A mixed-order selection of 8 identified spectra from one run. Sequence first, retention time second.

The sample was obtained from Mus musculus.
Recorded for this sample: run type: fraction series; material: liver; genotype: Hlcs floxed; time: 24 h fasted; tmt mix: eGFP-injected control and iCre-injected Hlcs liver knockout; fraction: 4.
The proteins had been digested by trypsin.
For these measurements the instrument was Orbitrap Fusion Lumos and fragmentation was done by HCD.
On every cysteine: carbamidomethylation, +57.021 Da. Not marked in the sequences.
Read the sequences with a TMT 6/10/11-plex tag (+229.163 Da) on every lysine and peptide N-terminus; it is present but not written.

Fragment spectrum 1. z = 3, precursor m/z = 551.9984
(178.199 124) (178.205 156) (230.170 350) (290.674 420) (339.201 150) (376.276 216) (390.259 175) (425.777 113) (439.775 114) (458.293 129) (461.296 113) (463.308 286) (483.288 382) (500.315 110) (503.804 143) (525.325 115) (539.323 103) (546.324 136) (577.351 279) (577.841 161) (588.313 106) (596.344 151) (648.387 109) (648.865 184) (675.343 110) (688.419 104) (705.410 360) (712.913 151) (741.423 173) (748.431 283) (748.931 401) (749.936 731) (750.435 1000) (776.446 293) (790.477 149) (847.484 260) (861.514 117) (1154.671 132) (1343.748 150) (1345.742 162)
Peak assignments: 376.276 is y1 | 463.308 is y2 | 577.351 is y3 | 648.387 is y4 | 705.410 is y5 | 776.446 is y6 | 847.484 is y7 | 1154.671 is y10 | 577.841 is y10²⁺ | 500.315 is b2 | 439.775 is b6²⁺ | 503.804 is b8²⁺ | 539.323 is b9²⁺ | 596.344 is b10²⁺ | 483.288 is b2-NH3 | 290.674 is b3-NH3²⁺ | 339.201 is b4-NH3²⁺ | 790.477 is b5-NH3 | 861.514 is b6-NH3 | 546.324 is precursor-NH3³⁺ | 230.170 is tag ion
Putative peptide: NRPPLAAGANSK
ID confidence: firm
Recorded at 26.5 min

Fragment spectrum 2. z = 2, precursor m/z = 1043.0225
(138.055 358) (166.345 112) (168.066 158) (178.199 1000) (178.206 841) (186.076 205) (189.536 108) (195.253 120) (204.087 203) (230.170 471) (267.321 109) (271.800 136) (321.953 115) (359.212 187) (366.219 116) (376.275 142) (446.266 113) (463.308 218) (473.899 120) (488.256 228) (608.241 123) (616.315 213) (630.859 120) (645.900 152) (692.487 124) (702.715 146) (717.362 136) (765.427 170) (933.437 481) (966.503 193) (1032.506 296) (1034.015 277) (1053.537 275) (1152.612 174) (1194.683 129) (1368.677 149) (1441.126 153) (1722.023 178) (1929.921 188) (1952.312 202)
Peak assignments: 376.275 is y1 | 463.308 is y2 | 765.427 is y5 | 966.503 is y7 | 1053.537 is y8 | 1152.612 is y9 | 1368.677 is y11 | 359.212 is b1 | 488.256 is b2 | 616.315 is b3 | 717.362 is b4 | 933.437 is b6 | 1032.506 is b7 | 1034.015 is precursor-H2O²⁺ | 230.170 is tag ion
Putative peptide: EEQTSEVSSNQSSSK
ID confidence: firm
Recorded at 23.6 min

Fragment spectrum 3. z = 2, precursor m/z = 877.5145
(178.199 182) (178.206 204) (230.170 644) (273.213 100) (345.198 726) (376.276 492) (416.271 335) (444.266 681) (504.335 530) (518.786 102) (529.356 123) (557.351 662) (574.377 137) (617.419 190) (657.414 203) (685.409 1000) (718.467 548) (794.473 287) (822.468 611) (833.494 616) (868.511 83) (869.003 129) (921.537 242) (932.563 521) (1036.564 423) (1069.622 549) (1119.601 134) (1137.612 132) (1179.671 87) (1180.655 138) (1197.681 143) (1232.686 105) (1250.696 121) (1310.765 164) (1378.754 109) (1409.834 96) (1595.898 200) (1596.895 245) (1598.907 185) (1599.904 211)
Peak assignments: 376.276 is y1 | 504.335 is y2 | 617.419 is y3 | 718.467 is y4 | 833.494 is y5 | 932.563 is y6 | 1069.622 is y7 | 1197.681 is y8 | 1310.765 is y9 | 1409.834 is y10 | 345.198 is b1 | 444.266 is b2 | 557.351 is b3 | 685.409 is b4 | 822.468 is b5 | 921.537 is b6 | 1036.564 is b7 | 518.786 is b7²⁺ | 1137.612 is b8 | 1250.696 is b9 | 1378.754 is b10 | 1179.671 is y8-H2O | 1180.655 is y8-NH3 | 1119.601 is b8-H2O | 1232.686 is b9-H2O | 416.271 is a2 | 529.356 is a3 | 657.414 is a4 | 794.473 is a5 | 868.511 is precursor-H2O²⁺ | 869.003 is precursor-NH3²⁺ | 230.170 is tag ion
Putative peptide: DVLQHVDTIQK
ID confidence: firm
Recorded at 51.5 min

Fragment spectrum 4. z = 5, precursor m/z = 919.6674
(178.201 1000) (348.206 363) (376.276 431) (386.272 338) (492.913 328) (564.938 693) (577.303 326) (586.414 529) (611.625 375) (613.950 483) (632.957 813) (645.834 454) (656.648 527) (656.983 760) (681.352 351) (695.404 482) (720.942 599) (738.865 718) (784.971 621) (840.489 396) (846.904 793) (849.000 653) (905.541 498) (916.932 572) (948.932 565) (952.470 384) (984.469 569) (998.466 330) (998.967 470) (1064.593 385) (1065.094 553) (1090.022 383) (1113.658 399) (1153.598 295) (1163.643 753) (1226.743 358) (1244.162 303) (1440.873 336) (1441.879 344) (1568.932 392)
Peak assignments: 376.276 is y1 | 586.414 is y3 | 1113.658 is y7 | 1226.743 is y8 | 1440.873 is y10 | 720.942 is y10²⁺ | 1568.932 is y11 | 784.971 is y11²⁺ | 849.000 is y12²⁺ | 905.541 is y13²⁺ | 1064.593 is y16²⁺ | 1163.643 is y18²⁺ | 386.272 is b1 | 695.404 is b4 | 348.206 is b4²⁺ | 1153.598 is b9 | 577.303 is b9²⁺ | 645.834 is b10²⁺ | 681.352 is b11²⁺ | 738.865 is b12²⁺ | 492.913 is b12³⁺ | 846.904 is b14²⁺ | 564.938 is b14³⁺ | 613.950 is b15³⁺ | 948.932 is b16²⁺ | 632.957 is b16³⁺ | 998.466 is b17²⁺ | 840.489 is y12-NH3²⁺ | 998.967 is b17²⁺ 13C | 1065.094 is y16²⁺ 13C | 1441.879 is y10 13C
Putative peptide: RPPDAGGCLHADTDM[+15.9949]GVLCPTGCTLQQTLLNQERPIK
ID confidence: firm
Recorded at 59.1 min

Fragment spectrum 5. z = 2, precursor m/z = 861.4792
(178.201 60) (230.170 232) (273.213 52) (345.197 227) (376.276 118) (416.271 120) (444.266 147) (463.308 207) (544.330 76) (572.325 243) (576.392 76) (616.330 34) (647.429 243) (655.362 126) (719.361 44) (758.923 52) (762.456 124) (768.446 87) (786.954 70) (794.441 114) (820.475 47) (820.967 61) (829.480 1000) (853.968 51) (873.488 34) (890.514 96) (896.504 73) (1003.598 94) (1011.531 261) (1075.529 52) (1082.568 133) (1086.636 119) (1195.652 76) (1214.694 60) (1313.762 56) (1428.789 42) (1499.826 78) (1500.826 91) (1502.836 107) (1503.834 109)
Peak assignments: 376.276 is y1 | 463.308 is y2 | 576.392 is y3 | 647.429 is y4 | 762.456 is y5 | 890.514 is y6 | 1003.598 is y7 | 345.197 is b1 | 444.266 is b2 | 572.325 is b3 | 719.361 is b4 | 1075.529 is b7 | 873.488 is y6-NH3 | 1086.636 is y8-CH4SO | 1214.694 is y9-CH4SO | 1313.762 is y10-CH4SO | 655.362 is b4-CH4SO | 768.446 is b5-CH4SO | 896.504 is b6-CH4SO | 1011.531 is b7-CH4SO | 1082.568 is b8-CH4SO | 1195.652 is b9-CH4SO | 416.271 is a2 | 544.330 is a3 | 829.480 is precursor-CH4SO²⁺ | 230.170 is tag ion
Putative peptide: DVQM[+15.9949]LQDAISK
ID confidence: firm
Recorded at 56.9 min

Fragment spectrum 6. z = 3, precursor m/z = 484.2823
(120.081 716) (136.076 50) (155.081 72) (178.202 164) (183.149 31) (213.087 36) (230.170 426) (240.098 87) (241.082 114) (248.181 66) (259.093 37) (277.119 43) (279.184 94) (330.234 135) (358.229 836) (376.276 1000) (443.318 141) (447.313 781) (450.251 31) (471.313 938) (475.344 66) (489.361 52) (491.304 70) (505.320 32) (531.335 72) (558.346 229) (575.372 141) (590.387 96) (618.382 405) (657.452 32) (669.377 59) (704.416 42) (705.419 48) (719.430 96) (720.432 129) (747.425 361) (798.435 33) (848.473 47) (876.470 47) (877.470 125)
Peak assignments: 376.276 is y1 | 447.313 is y2 | 575.372 is y3 | 704.416 is y4 | 358.229 is b1 | 471.313 is b2 | 618.382 is b3 | 747.425 is b4 | 876.470 is b5 | 558.346 is y3-NH3 | 330.234 is a1 | 443.318 is a2 | 590.387 is a3 | 719.430 is a4 | 848.473 is a5 | 241.082 is internal-EE-H2O | 259.093 is internal-EE | 277.119 is internal-FE | 120.081 is immonium F | 230.170 is tag ion
Putative peptide: QLFEEQAK
ID confidence: firm
Recorded at 50.3 min

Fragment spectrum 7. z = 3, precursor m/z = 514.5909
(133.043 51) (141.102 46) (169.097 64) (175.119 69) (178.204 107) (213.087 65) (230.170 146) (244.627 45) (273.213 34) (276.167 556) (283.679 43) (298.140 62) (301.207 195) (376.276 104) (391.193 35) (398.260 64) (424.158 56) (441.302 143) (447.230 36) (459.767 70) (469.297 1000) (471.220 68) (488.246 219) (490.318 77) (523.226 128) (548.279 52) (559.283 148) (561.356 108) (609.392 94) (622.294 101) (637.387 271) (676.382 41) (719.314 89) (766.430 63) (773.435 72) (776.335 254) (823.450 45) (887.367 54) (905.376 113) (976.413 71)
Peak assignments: 175.119 is y1 | 276.167 is y2 | 391.193 is y3 | 488.246 is y4 | 244.627 is y4²⁺ | 559.283 is y5 | 719.314 is y6 | 776.335 is y7 | 905.376 is y8 | 976.413 is y9 | 301.207 is b1 | 398.260 is b2 | 469.297 is b3 | 637.387 is b5 | 766.430 is b6 | 823.450 is b7 | 471.220 is y4-NH3 | 887.367 is y8-H2O | 273.213 is a1 | 441.302 is a3 | 609.392 is a5 | 141.102 is internal-PA-CO | 169.097 is internal-PA | 213.087 is internal-PD | 298.140 is internal-PAE | 133.043 is immonium C(cam) | 230.170 is tag ion
Putative peptide: APAPAEGCAPDTR
ID confidence: firm
Recorded at 25.3 min

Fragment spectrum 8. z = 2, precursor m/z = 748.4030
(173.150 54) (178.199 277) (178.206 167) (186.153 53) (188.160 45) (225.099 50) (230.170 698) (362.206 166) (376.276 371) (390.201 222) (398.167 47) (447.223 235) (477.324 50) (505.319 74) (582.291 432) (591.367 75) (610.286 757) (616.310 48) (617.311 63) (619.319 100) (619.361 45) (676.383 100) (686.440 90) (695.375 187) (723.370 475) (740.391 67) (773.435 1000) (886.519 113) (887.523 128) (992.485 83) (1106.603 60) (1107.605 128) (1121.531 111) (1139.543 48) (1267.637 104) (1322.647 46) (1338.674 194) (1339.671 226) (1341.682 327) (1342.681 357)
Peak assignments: 376.276 is y1 | 505.319 is y2 | 619.361 is y3 | 676.383 is y4 | 773.435 is y5 | 886.519 is y6 | 1106.603 is y8 | 390.201 is b1 | 447.223 is b2 | 610.286 is b3 | 723.370 is b4 | 362.206 is a1 | 582.291 is a3 | 695.375 is a4 | 398.167 is internal-PGNE | 230.170 is tag ion | 887.523 is y6 13C
Putative peptide: CGYLPGNEK
ID confidence: firm
Recorded at 42.4 min